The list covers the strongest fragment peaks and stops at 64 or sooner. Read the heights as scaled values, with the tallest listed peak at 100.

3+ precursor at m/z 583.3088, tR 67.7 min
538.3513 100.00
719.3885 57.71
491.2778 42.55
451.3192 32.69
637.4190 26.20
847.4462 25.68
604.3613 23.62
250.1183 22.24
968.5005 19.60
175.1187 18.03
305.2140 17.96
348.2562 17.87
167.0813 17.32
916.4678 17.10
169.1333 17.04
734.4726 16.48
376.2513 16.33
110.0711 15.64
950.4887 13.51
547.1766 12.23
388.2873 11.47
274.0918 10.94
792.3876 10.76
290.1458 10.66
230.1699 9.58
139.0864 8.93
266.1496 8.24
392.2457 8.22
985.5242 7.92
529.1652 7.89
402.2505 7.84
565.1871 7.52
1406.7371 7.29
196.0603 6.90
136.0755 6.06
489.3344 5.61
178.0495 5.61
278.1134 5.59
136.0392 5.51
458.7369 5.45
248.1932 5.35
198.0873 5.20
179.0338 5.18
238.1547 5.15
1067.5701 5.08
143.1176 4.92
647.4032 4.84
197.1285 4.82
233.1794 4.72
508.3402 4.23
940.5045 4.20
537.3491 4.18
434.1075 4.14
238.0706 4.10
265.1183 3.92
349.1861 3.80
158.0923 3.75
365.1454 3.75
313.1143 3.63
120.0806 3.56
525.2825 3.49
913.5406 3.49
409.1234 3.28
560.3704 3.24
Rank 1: (+304.21)-ADIDQS(+79.97)PVSK(+304.21)
Match probability: 99%
Modified residues: a TMTpro tag on the N-terminus, phosphorylation on S6 and a TMTpro tag on K10 | Precursor error: -0.3 ppm | Taxon: Rattus norvegicus | Precursor neutral mass: 1746.905 Da | Stretches of unproven order: none
Labelled peaks: internal PV-CO (169.1333), internal PV (197.1285), whole tag (305.2140), a1 (348.2562), b1 (376.2513), y5-H3PO4^2+ (402.2505), y1 (451.3192), b2 (491.2778), y2 (538.3513), b3 (604.3613), y3 (637.4190), b4 (719.3885), y4 (734.4726), b5 (847.4462), b6-H3PO4 (916.4678)

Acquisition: Taxonomy: Rattus norvegicus. Recorded for this sample: material: hippocampus; time: aged (70 weeks old at start); extract: phosphopeptide enrichment; tmt mix: ethanol gavage and water gavage rats; fraction: 5. Proteins were digested with trypsin. Instrument: Q Exactive HF.